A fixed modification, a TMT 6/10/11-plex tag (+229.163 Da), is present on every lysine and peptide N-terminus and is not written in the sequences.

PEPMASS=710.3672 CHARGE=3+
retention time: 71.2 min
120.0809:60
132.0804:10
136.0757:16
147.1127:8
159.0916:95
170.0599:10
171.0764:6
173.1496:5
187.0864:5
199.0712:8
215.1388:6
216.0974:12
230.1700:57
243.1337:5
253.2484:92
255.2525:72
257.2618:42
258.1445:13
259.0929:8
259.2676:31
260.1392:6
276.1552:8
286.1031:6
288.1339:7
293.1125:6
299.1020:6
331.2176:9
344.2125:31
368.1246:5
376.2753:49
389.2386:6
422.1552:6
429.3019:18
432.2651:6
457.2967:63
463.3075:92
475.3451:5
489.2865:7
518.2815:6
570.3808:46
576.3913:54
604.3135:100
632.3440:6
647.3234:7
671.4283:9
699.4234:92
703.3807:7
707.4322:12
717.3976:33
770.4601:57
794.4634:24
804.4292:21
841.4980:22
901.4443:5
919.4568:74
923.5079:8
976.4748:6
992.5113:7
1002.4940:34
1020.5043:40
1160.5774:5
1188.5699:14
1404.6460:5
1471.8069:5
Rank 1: TTGDISDTWESMISK (0.99)
Modifications: only the fixed ones
Chemical formula: C86[13C]8H151N19[15N]2O32S
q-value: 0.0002
Residues the ladder does not order: none
Annotation: 604.3135 (b4), 159.0916 (immonium W), 463.3075 (y2), 919.4568 (b7), 230.1700 (cleaved tag), 576.3913 (y3), 376.2753 (y1), 1020.5043 (b8), 1002.4940 (b8-H2O), 717.3976 (b5), 794.4634 (y5), 804.4292 (b6), 1188.5699 (b9-H2O), 707.4322 (y4), 331.2176 (b1), 923.5079 (y6), 288.1339 (int(TW)), 992.5113 (a8), 489.2865 (b3), 260.1392 (int(TW-CO)), 432.2651 (b2), 1404.6460 (b11-H2O), 901.4443 (b7-H2O)

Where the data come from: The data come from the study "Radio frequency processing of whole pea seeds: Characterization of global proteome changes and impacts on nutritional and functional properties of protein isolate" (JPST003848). Source organism: Lathyrus oleraceus subsp. oleraceus. Recorded for this sample: material: seed protein isolate. The enzyme used for digestion was trypsin. Spectra from Q Exactive.